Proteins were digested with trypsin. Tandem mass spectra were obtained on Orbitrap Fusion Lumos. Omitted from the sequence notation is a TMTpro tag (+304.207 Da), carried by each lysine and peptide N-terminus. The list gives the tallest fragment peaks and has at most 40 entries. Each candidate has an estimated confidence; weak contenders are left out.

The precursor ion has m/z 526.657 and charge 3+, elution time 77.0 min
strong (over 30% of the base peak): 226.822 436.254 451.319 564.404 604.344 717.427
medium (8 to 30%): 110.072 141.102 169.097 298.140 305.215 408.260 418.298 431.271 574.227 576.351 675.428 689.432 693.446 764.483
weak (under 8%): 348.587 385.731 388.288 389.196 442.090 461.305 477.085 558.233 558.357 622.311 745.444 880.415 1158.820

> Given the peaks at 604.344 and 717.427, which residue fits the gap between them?
Peak-to-peak difference 113.083; matches leucine or isoleucine (L/I), residue mass 113.084.

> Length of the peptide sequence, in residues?
The peptide is 9 residues long.

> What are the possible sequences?
MPALPAELK (prob. 0.99)

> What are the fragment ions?
141.102 PA-CO internal | 169.097 PA internal | 298.140 PAE internal | 305.215 cleaved tag | 408.260 a1 | 431.271 y5++ | 436.254 b1 | 451.319 y1 | 564.404 y2 | 576.351 a3 | 604.344 b3 | 675.428 y3-H2O | 689.432 a4 | 693.446 y3 | 717.427 b4 | 764.483 y4